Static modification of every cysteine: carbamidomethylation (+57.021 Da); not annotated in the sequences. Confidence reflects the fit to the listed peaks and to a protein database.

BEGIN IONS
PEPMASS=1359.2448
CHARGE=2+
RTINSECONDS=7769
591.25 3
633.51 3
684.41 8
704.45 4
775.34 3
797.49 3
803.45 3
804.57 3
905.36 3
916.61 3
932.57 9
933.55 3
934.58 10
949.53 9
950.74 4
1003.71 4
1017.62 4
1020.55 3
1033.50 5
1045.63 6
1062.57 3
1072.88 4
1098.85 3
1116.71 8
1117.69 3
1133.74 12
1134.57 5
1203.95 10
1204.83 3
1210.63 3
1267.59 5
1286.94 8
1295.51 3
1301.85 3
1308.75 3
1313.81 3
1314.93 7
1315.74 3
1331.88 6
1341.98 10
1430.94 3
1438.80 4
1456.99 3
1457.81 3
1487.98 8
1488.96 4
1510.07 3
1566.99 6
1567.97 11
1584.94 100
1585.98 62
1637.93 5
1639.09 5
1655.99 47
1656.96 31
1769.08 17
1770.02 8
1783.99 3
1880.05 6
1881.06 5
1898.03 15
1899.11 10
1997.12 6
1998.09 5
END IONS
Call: LANFGAFVEIAPGVQGLVHISEIAHK (0.99)
Modified residues: none
Molecular formula: C126H197N33O34
Monoisotopic mass: 2716.4701 Da
Backbone bonds with an ion: 13 of 25
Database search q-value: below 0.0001
Order not shown by the fragments: L1-A6, Q15-L17, S21-K26
Matched peaks: y15 = 1584.94 | y15 isotope = 1585.98 | y16 = 1655.99 | y16 isotope = 1656.96 | y17 = 1769.08 | y18 = 1898.03 | b11 = 1133.74 | y15-NH3 = 1567.97 | y18 isotope = 1899.11 | y8 = 934.58 | b9 = 949.53 | b9-NH3 = 932.57 | b11-NH3 = 1116.71 | y17 isotope = 1770.02 | y14 = 1487.98 | y6 = 684.41 | b10-NH3 = 1045.63 | y15-H2O = 1566.99 | y18-H2O = 1880.05 | y19 = 1997.12 | y12 = 1331.88 | y16-H2O = 1637.93 | y19 isotope = 1998.09 | y16-H2O isotope = 1639.09 | y9 = 1033.50 | b11 isotope = 1134.57 | b7-NH3 = 704.45 | y20++ = 1072.88 | y14 isotope = 1488.96 | b18 = 1783.99 | b8-NH3 = 803.45 | y13 = 1430.94 | b11-NH3 isotope = 1117.69 | y12-H2O = 1313.81 | b10 = 1062.57 | y7 = 797.49 | b9-NH3 isotope = 933.55 | y8-H2O = 916.61

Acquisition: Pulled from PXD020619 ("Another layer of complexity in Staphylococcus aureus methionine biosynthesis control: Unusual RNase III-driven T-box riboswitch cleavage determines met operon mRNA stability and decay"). The sample material stems from Staphylococcus aureus subsp. aureus str. Newman. The sample: strain: Newman; material: cells; medium: chemically defined medium without methionine; treatment: methionine addition after methionine deprivation; dose: 10 mM methionine; time: 60 min after methionine addition; method: Orbitrap Elite, label-free. The sample was digested using trypsin. Ion dissociation was performed by CID. The fragment scans are low resolution (about ±0.5 m/z).